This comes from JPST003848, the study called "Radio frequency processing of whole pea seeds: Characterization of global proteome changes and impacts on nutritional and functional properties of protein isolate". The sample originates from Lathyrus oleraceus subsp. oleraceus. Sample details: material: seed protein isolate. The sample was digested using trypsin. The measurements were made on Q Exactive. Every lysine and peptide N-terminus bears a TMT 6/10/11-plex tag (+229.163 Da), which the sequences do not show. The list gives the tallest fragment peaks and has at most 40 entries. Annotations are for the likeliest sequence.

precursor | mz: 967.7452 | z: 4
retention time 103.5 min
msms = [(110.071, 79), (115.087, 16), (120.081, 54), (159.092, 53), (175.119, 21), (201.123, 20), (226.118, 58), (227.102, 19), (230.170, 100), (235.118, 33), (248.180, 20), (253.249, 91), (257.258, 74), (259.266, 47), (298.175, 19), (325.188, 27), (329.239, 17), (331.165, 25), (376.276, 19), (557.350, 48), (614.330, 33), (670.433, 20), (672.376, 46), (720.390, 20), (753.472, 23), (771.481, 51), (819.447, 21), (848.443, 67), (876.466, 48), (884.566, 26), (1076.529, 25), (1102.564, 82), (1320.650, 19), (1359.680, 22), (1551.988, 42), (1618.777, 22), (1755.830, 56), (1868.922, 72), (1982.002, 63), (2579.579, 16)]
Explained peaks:
- 175.119: y(1)
- 614.330: y(4)
- 848.443: y(6)
- 1076.529: y(8)
- 1320.650: y(10)
- 672.376: b(4)
- 819.447: b(5)
- 876.466: b(6)
- 1102.564: b(8)
- 1359.680: b(10)
- 1618.777: b(12)
- 1755.830: b(13)
- 1868.922: b(14)
- 1982.002: b(15)
- 226.118: int. PQ
- 227.102: int. PE
- 235.118: int. PH
- 325.188: int. PQV
- 110.071: H immonium
- 120.081: F immonium
- 159.092: W immonium
- 230.170: whole tag
Candidates:
1. LAEEFGPEWAMQHIIPQVLEMINNPHYLYR (strong)
Modifications: only the fixed ones | Elemental formula: C176[13C]4H268N43[15N]O47S2 | Precursor mass error: +1.0 ppm | Taxon: Pisum sativum | Observed mass: 3866.952 Da